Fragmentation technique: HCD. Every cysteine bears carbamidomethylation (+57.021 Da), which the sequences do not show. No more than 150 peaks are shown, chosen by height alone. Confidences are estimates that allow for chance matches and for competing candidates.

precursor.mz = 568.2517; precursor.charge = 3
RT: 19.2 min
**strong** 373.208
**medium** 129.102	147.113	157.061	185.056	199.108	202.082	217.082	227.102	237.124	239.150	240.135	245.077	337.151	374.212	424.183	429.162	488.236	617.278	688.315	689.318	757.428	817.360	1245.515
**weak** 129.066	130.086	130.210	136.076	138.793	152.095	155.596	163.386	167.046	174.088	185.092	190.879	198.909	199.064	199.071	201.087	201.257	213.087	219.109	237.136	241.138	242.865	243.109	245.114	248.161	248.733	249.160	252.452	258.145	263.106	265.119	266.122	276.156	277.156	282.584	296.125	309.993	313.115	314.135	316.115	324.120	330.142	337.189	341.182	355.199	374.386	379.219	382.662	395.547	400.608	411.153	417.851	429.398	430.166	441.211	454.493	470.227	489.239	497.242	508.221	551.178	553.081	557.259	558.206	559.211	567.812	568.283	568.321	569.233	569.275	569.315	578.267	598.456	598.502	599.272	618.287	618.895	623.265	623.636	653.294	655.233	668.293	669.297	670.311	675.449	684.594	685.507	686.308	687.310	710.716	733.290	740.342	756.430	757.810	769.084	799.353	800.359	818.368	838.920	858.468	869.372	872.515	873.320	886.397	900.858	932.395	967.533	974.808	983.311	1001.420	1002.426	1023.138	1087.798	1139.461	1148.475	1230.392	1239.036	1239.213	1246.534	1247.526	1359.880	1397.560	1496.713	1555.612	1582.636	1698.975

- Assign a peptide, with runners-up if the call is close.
  SNQKPDTDEAEDPEK (99%)

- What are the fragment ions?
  {"147.113": "y1", "276.156": "y2", "373.208": "y3", "488.236": "y4", "617.278": "y5", "688.315": "y6", "817.360": "y7", "932.395": "y8", "1148.475": "y10", "1245.515": "y11", "623.265": "y11 2+", "202.082": "b2", "330.142": "b3", "670.311": "b6", "886.397": "b8", "508.221": "b9 2+", "129.102": "y1-H2O", "130.086": "y1-NH3", "258.145": "y2-H2O", "355.199": "y3-H2O", "470.227": "y4-H2O", "599.272": "y5-H2O", "799.353": "y7-H2O", "185.056": "b2-NH3", "313.115": "b3-NH3", "441.211": "b4-NH3", "653.294": "b6-NH3", "869.372": "b8-NH3", "174.088": "a2", "185.092": "int. PD-CO", "199.071": "int. DT-H2O", "199.108": "int. PE-CO", "201.087": "int. EA", "213.087": "int. PD", "217.082": "int. DT", "227.102": "int. PE", "243.109": "int. NQ", "245.077": "int. DE", "296.125": "int. PDT-H2O", "314.135": "int. PDT", "316.115": "int. DEA", "341.182": "int. KPD", "429.162": "int. PDTD", "558.206": "int. PDTDE", "374.212": "y3 13C", "430.166": "int. PDTD 13C", "489.239": "y4 13C", "559.211": "int. PDTDE 13C", "618.287": "y5 13C", "689.318": "y6 13C", "800.359": "y7-H2O 13C", "818.368": "y7 13C"}

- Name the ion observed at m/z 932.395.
  m/z 932.395 is y8: the last 8 residues (DEAEDPEK), charge 1+.